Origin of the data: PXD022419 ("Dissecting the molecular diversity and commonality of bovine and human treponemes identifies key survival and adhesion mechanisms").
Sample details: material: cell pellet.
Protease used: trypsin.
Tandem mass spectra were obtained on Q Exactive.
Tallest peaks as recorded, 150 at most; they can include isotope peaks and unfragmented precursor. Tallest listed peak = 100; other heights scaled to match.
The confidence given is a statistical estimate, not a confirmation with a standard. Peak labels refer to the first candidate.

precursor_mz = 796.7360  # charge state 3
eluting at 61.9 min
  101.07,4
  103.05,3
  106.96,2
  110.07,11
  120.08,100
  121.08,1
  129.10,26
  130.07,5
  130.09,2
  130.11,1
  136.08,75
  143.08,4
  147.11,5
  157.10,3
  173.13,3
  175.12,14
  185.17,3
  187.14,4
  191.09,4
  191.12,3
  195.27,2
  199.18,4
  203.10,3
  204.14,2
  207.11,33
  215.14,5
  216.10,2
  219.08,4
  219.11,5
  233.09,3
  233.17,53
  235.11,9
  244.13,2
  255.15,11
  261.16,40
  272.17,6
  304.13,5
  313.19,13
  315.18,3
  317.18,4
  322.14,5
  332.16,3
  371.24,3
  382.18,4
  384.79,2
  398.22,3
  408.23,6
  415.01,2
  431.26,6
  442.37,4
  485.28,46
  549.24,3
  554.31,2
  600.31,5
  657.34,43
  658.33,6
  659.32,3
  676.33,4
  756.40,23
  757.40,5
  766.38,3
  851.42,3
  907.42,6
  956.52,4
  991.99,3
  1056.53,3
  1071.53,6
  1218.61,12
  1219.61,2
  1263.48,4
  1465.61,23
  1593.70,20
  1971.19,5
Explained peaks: 120.08 [imm(F)], 121.08 [imm(F) iso1], 129.10 [internal-VG-CO], 130.11 [internal-VG-CO iso1], 136.08 [imm(Y)], 157.10 [internal-VG], 175.12 [y1], 191.12 [internal-FA-CO], 207.11 [internal-AY-CO], 219.11 [internal-FA], 233.17 [a2], 235.11 [internal-AY], 255.15 [y2-NH3], 261.16 [b2], 272.17 [y2], 304.13 [internal-AYS-H2O], 313.19 [internal-PSK], 322.14 [internal-AYS], 371.24 [y3], 382.18 [internal-FAY], 408.23 [b3], 485.28 [y4], 600.31 [y5], 657.34 [y6], 659.32 [b11++], 676.33 [internal-PSKFDT], 756.40 [y7], 956.52 [y9], 1218.61 [y11], 1219.61 [y11 iso1]
First choice: FLFAYSEPSKFDTVVGN[Deamidated]NVPR [fairly confident]
Mods: deamidation on N17
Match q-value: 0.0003
Neutral mass: 2387.186 Da